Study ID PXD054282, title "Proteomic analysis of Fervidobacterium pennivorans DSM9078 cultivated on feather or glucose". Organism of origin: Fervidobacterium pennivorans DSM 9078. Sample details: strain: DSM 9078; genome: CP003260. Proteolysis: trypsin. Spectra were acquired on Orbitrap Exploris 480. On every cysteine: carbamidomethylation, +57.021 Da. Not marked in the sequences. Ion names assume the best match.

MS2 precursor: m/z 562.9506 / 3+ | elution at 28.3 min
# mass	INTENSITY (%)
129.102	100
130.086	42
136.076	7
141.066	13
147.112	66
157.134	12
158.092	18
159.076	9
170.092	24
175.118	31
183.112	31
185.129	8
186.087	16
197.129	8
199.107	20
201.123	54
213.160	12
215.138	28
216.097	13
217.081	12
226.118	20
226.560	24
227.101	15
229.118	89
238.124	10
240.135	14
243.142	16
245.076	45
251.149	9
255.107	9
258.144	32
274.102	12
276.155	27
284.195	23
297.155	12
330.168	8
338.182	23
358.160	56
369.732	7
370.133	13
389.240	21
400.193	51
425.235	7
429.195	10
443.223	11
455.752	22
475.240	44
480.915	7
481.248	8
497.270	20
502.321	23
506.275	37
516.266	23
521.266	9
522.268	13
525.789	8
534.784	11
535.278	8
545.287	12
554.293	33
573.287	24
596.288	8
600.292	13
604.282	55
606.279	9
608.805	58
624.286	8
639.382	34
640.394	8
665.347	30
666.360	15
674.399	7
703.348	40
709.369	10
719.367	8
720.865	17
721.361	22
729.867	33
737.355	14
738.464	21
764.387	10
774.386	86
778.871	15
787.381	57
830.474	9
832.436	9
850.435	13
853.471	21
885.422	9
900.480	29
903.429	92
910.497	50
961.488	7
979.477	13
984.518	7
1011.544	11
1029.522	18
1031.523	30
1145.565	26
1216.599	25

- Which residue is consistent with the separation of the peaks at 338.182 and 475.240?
  gap=137.058; residue=histidine (H); residue mass=137.059

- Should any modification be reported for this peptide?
  No, nothing to report.

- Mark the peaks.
  175.118 [y1]; 338.182 [y2]; 475.240 [y3]; 238.124 [y3 2+]; 604.282 [y4]; 703.348 [y5]; 774.386 [y6]; 903.429 [y7]; 1031.523 [y8]; 516.266 [y8 2+]; 1145.565 [y9]; 573.287 [y9 2+]; 1216.599 [y10]; 608.805 [y10 2+]; 665.347 [y11 2+]; 729.867 [y12 2+]; 787.381 [y13 2+]; 229.118 [b2]; 358.160 [b3]; 158.092 [y1-NH3]; 885.422 [y7-H2O]; 600.292 [y10-NH3 2+]; 720.865 [y12-H2O 2+]; 721.361 [y12-NH3 2+]; 778.871 [y13-NH3 2+]; 201.123 [a2]; 330.168 [a3]; 157.134 [internal IA-CO]; 185.129 [internal IA]; 186.087 [internal AN]; 217.081 [internal DE-CO]; 240.135 [internal KE-H2O]; 243.142 [internal NK]; 245.076 [internal DE]; 258.144 [internal KE]; 429.195 [internal DEIA]; 443.223 [internal ANKE]; 136.076 [imm(Y)]

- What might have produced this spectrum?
  LDEIANKEAVEHYR, 99%

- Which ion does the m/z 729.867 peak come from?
  The m/z 729.867 peak is y12 2+, meaning the last 12 residues (EIANKEAVEHYR), charge 2+.

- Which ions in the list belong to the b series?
  b2 and b3.